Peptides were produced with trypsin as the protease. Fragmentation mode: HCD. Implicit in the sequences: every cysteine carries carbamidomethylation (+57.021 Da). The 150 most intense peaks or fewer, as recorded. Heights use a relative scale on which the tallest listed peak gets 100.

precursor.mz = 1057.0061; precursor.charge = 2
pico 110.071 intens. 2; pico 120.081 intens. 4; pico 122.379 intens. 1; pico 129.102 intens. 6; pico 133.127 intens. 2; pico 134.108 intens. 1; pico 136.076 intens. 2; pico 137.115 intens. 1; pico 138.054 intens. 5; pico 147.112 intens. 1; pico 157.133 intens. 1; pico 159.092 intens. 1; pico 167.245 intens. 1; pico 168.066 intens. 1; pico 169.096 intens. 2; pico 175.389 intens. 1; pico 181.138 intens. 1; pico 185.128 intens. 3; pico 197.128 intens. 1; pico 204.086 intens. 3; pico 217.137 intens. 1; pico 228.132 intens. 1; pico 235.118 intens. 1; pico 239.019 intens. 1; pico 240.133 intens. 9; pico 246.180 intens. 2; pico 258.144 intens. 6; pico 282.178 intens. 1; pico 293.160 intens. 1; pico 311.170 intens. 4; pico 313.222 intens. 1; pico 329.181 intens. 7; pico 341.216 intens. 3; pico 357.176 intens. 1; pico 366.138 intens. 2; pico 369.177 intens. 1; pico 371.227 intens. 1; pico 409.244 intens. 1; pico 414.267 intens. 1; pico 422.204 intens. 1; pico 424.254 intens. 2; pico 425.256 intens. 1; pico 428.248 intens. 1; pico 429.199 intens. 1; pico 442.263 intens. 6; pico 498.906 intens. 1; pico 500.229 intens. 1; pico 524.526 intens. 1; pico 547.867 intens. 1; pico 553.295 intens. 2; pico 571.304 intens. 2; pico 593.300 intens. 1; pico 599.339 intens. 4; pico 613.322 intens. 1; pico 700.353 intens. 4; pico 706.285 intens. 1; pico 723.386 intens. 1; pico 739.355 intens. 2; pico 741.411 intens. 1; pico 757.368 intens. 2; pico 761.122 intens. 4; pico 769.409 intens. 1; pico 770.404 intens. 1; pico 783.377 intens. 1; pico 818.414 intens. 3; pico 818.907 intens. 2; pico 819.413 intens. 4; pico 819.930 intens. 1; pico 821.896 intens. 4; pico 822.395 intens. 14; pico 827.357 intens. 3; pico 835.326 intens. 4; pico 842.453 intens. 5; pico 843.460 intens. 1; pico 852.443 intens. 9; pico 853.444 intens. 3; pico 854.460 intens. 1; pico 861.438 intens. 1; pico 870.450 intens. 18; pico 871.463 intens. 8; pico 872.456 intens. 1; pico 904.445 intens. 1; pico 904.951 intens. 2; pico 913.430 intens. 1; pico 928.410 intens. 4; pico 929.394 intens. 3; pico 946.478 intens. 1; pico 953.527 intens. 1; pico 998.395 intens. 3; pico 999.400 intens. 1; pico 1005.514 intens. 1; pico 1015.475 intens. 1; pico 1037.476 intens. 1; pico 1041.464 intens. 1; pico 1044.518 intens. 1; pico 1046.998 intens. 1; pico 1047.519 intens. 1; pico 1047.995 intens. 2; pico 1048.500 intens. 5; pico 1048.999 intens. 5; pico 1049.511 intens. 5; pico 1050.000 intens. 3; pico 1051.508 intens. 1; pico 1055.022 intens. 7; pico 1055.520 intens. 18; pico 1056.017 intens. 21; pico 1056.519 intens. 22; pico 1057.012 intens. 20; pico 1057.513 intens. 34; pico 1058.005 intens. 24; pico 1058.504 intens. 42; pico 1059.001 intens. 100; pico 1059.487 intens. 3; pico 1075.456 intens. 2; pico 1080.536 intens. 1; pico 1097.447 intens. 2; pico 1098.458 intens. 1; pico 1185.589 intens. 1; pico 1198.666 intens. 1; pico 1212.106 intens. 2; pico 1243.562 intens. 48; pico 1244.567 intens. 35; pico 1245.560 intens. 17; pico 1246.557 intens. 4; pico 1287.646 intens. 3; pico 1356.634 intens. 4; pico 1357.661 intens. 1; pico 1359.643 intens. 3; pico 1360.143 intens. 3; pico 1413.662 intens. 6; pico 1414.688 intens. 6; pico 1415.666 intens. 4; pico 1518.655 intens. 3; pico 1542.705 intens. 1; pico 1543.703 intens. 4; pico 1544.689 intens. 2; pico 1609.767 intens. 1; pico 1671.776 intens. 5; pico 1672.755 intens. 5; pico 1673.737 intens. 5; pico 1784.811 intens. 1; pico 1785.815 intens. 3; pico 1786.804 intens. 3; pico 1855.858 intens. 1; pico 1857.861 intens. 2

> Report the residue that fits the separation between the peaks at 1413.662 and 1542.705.
Subtraction gives 129.043, which matches the residue mass of glutamate (E) (129.043).

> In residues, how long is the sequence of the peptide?
Number of residues: 18.

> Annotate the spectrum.
y(10) at 1243.562, precursor^2+ M+3 at 1058.504, y(10) M+1 at 1244.567, precursor^2+ M+1 at 1057.513, precursor^2+ M+2 at 1058.005, precursor^2+ at 1057.012, b(8) at 870.450, y(10) M+2 at 1245.560, b(2)-18 at 240.133, b(8)-18 at 852.443, b(3) at 329.181, y(12) at 1413.662, y(1)-18 at 129.102, b(4) at 442.263, b(2) at 258.144, y(14) at 1671.776, precursor-17^2+ at 1048.500, a(8) at 842.453, precursor-17^2+ M+1 at 1048.999, y(7) at 928.410, y(10) M+3 at 1246.557, b(3)-18 at 311.170, b(6) at 700.353, imm. F at 120.081, y(11) at 1356.634, y(6) at 827.357, b(8)-18 M+1 at 853.444, b(7) at 757.368, b(4)-18 at 424.254, b(5)-18 at 553.295, b(5) at 571.304, y(8) at 1075.456, precursor-18^2+ at 1047.995, imm. Y at 136.076, y(2) at 246.180, b(7)-18 at 739.355, y(13) at 1542.705, y(1) at 147.112, y(16) at 1855.858, a(8) M+1 at 843.460, b(11) at 1185.589, a(4) at 414.267, internal PAFTCE at 706.285, internal IPA at 282.178, y(15) at 1784.811, internal IEEG at 429.199, y(3) at 409.244, b(11)^2+ at 593.300, internal KAI at 313.222, b(4)-18 M+1 at 425.256

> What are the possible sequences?
EKAIEEGIPAFTCEEYVK
Assignment confidence: firm

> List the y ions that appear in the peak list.
y1, y2, y3, y6, y7, y8, y10, y11, y12, y13, y14, y15 and y16.